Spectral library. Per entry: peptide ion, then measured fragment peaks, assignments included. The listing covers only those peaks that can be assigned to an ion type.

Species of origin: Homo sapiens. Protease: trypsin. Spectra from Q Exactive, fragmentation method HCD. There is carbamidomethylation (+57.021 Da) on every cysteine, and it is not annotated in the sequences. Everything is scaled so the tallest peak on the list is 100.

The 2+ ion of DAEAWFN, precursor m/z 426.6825
    133.061[100] y1
    120.081[75] immonium F
    316.115[51] b3
    159.076[42] a2
    187.071[38] b2
    387.156[36] b4
    159.091[32] immonium W
    258.125[19] internal AW
Probability: 95%

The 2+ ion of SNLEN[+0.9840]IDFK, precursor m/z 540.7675
    202.083[100] b2
    294.181[67] y2
    637.320[50] y5
    766.362[40] y6
    879.447[36] y7
    409.210[25] y3
    185.056[23] b2-NH3
    522.293[17] y4
    147.113[17] y1
    344.145[13] internal N[+0.9840]ID
    129.103[12] y1-H2O
    174.088[11] a2
    748.350[10] y6-H2O
    315.167[10] b3
    358.162[9] internal LEN[+0.9840]
    120.081[8] immonium F
    229.119[7] internal N[+0.9840]I
    200.140[6] internal NL-CO
    473.189[6] internal EN[+0.9840]ID
    243.134[6] internal LE
    276.169[6] y2-H2O
    298.140[6] b3-NH3
    201.124[6] internal N[+0.9840]I-CO
    130.087[5] y1-NH3
    215.139[5] internal LE-CO
    340.152[5] internal LEN[+0.9840]-H2O
    427.183[4] b4-NH3
    184.072[4] b2-H2O
    228.134[4] internal NL
Probability: 99%